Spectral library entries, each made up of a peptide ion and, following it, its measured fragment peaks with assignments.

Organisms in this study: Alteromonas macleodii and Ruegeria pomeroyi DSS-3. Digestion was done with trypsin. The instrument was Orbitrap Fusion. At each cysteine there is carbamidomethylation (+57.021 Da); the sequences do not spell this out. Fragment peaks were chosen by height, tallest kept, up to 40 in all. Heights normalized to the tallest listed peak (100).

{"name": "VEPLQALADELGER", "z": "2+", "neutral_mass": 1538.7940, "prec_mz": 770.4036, "mz_values": [175.119, 183.149, 200.102, 201.123, 211.144, 228.170, 229.118, 242.149, 296.160, 311.207, 313.186, 326.172, 339.202, 341.181, 344.156, 361.182, 382.245, 410.239, 450.234, 474.267, 495.328, 521.271, 523.324, 542.274, 551.281, 585.299, 594.360, 603.308, 638.349, 647.836, 656.347, 718.335, 789.372, 902.456, 973.493, 1083.541, 1084.528, 1101.551, 1214.636, 1311.688], "intensity_values": [14, 65, 7, 30, 41, 8, 29, 10, 5, 4, 10, 9, 72, 4, 3, 15, 4, 36, 4, 18, 7, 6, 11, 19, 3, 3, 5, 37, 4, 6, 34, 33, 84, 68, 100, 9, 26, 71, 20, 47], "ann": ["y1+", "internal-PL-CO", "internal-QA", "a2+", "internal-PL", "", "b2+", "internal-LQ", "", "", "internal-LQA", "b3+", "internal-PLQ", "", "y3-NH3+", "y3+", "", "internal-PLQA", "", "y4+", "", "", "internal-PLQAL", "y10-H2O++", "y10++", "y5-H2O+", "internal-PLQALA", "y5+", "b6+", "y12-NH3++", "y12++", "y6+", "y7+", "y8+", "y9+", "y10-H2O+", "y10-NH3+", "y10+", "y11+", "y12+"]}
Reliability: high

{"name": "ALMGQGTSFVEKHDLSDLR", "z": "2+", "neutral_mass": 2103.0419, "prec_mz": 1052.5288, "mz_values": [152.057, 157.133, 175.119, 185.128, 206.095, 243.108, 271.146, 288.202, 316.167, 317.128, 390.216, 490.263, 603.347, 678.345, 718.371, 802.408, 855.431, 894.946, 951.960, 960.468, 960.966, 983.527, 1017.508, 1043.524, 1044.023, 1112.573, 1185.610, 1190.617, 1211.636, 1358.708, 1368.676, 1369.660, 1445.729, 1501.697, 1546.783, 1547.777, 1603.802, 1788.891, 1816.862, 1817.858], "intensity_values": [6, 11, 19, 14, 6, 4, 5, 100, 4, 8, 5, 9, 27, 4, 17, 6, 28, 13, 5, 13, 17, 23, 4, 8, 15, 19, 5, 4, 14, 11, 4, 5, 17, 10, 7, 7, 20, 7, 11, 13], "ann": ["", "a2+", "y1+", "b2+", "", "internal-GQG", "", "y2+", "b3+", "internal-MGQ", "", "y4+", "y5+", "", "y6+", "y14++", "y7+", "y16++", "y17-NH3++", "y17++", "y17++ 13C", "y8+", "", "precursor-H2O++", "precursor-NH3++", "y9+", "", "", "y10+", "y11+", "b13-H2O+", "b13-NH3+", "y12+", "b14+", "y13+", "y13+ 13C", "y14+", "y16+", "b17+", "b17+ 13C"]}
Reliability: high

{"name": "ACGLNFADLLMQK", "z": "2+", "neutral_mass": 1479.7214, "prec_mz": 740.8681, "mz_values": [169.097, 175.119, 198.087, 204.080, 215.048, 218.059, 231.113, 232.075, 257.160, 258.144, 260.106, 275.171, 289.096, 300.157, 302.150, 320.160, 331.143, 342.202, 373.190, 374.186, 406.211, 448.181, 471.203, 490.280, 499.196, 519.296, 632.379, 747.406, 782.359, 818.443, 890.437, 953.405, 965.511, 977.470, 1048.509, 1062.529, 1079.555, 1100.481, 1232.627, 1249.660], "intensity_values": [12, 22, 80, 28, 39, 16, 31, 56, 20, 32, 18, 31, 100, 13, 42, 11, 23, 11, 12, 25, 60, 11, 15, 16, 19, 32, 32, 29, 16, 56, 19, 14, 37, 41, 42, 11, 52, 12, 15, 43], "ann": ["", "", "", "a2+", "", "internal-CG", "", "b2+", "y2-H2O+", "y2-NH3+", "internal-MQ", "y2+", "b3+", "internal-ADL", "", "", "internal-CGL", "internal-DLL", "internal-LMQ", "", "y3+", "internal-NFAD", "", "", "b5-NH3+", "y4+", "y5+", "y6+", "", "y7+", "", "", "y8+", "", "", "y9-NH3+", "y9+", "", "y11-NH3+", "y11+"]}
Reliability: high